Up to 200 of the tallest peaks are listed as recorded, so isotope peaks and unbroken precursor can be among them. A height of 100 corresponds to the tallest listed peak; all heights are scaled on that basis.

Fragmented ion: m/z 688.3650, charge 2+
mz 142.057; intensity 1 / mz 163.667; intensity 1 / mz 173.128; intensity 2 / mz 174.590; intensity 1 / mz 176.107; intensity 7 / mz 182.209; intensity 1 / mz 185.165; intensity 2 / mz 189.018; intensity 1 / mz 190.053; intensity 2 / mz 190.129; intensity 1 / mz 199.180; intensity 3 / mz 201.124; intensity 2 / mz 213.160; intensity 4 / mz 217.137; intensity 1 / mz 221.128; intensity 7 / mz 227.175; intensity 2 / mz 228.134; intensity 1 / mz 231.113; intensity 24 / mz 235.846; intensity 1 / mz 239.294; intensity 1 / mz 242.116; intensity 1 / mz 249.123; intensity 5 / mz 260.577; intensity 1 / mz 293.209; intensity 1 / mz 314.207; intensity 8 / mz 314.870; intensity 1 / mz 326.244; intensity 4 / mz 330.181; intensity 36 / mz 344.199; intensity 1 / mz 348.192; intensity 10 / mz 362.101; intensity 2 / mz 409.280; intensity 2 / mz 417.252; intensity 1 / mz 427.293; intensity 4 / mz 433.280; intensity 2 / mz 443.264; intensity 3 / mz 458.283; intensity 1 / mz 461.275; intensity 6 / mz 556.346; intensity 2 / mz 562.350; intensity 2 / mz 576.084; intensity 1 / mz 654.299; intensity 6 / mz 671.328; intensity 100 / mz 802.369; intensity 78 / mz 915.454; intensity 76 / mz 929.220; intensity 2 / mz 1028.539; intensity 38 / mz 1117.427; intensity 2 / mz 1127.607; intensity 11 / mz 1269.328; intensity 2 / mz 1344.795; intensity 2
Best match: FTVLLMPNGPMR (0.90)
Modified residues: none
Chemical formula: C62H102N16O15S2
Mass error: +0.2 ppm
Backbone bonds with an ion: 5 of 11
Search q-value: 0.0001
Measured neutral mass: 1374.715 Da
Order not fixed by the main ion series: F1-T2, P7-R12
What each peak is: 173.128 [internal TV-28] | 185.165 [internal VL-28] | 199.180 [internal LL-28] | 201.124 [internal TV] | 213.160 [internal VL] | 221.128 [a2] | 227.175 [internal LL] | 231.113 [b2-18] | 249.123 [b2] | 314.207 [internal TVL] | 326.244 [internal VLL] | 330.181 [b3-18] | 348.192 [b3] | 427.293 [internal TVLL] | 433.280 [a4] | 443.264 [b4-18] | 461.275 [b4] | 556.346 [b5-18] | 654.299 [y6-17] | 671.328 [y6] | 802.369 [y7] | 915.454 [y8] | 1028.539 [y9] | 1127.607 [y10]

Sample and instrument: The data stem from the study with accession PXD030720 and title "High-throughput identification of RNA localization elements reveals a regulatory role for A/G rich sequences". The sample comes from Mus musculus. The sample: material: RNA pull-down eluate from differentiated neuronal cell lysate; extract: desthiobiotinylated RNA affinity purification. Protease used: trypsin. Tandem mass spectra were obtained on Q Exactive HF. Fragment m/z values are singly charged equivalents where a charge could be assigned, and as recorded otherwise.